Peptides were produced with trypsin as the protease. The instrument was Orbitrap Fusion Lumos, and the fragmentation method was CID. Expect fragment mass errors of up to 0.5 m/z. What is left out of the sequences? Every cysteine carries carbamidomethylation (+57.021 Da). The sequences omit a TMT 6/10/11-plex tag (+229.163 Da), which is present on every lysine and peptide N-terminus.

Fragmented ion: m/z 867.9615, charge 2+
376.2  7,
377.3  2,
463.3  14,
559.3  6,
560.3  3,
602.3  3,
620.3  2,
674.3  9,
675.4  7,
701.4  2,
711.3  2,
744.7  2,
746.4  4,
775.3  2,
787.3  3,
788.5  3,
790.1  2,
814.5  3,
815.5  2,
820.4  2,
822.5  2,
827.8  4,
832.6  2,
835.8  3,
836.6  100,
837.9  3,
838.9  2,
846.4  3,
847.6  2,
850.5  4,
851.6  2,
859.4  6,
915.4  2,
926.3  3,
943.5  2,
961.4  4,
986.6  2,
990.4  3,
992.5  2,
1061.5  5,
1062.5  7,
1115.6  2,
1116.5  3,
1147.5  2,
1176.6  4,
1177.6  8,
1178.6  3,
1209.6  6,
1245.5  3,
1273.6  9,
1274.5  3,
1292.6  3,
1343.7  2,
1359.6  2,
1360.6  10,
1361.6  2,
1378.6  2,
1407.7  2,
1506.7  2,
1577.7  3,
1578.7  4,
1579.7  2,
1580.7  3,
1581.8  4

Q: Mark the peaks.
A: 376.2 = y1 | 377.3 = y1 13C | 559.3 = b3 | 560.3 = b3 13C | 602.3 = y3-H2O | 620.3 = y3 | 674.3 = b4 | 787.3 = b5 | 820.4 = y5 | 915.4 = b6 | 986.6 = b7 | 1061.5 = y7 | 1115.6 = b8 | 1176.6 = y8 | 1273.6 = y9-H2O | 1359.6 = b10

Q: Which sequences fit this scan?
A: TLDDLQAEEDK
Assignment confidence: secure, 99%
Not ruled out: none

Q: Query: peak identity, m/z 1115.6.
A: The annotation at m/z 1115.6 is b8, which stands for the first 8 residues (TLDDLQAE), charge 1+.

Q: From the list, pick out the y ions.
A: y1, y3, y5, y7 and y8.

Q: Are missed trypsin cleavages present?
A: It has none.